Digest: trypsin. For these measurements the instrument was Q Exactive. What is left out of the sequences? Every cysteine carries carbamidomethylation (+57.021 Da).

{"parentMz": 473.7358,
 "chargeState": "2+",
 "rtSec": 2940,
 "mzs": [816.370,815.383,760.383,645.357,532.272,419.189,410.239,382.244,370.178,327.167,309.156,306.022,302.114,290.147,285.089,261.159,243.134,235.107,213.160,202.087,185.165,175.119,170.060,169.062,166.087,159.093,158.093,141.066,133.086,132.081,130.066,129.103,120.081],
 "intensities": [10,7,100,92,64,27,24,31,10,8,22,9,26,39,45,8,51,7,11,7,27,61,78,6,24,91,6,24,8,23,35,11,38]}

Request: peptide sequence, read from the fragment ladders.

The precursor's neutral mass is 945.457 Da, given m/z 473.7358 and charge 2+.

y series, read from the C-terminus, starting from water plus a proton (19.018):
y1 175.119: +156.101 = R
y2 290.147: +115.028 = D
y3 419.189: +129.042 = E
y4 532.272: +113.083 = L/I
y5 645.357: +113.085 = L/I
y6 760.383: +115.026 = D
Step from the final y ion to the whole peptide (MH+): 186.08 = W

Assigned peptide WDLIEDR, theoretical mass 945.456 Da. Caveat: nothing in these steps tells L from I.

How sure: 0.99
Identified fragments: y1-NH3 (158.09) | imm W (159.09) | y1 (175.12) | internal IE (243.13) | y2 (290.15) | b2 (302.11) | y3 (419.19) | y4 (532.27) | y5 (645.36) | y6 (760.38)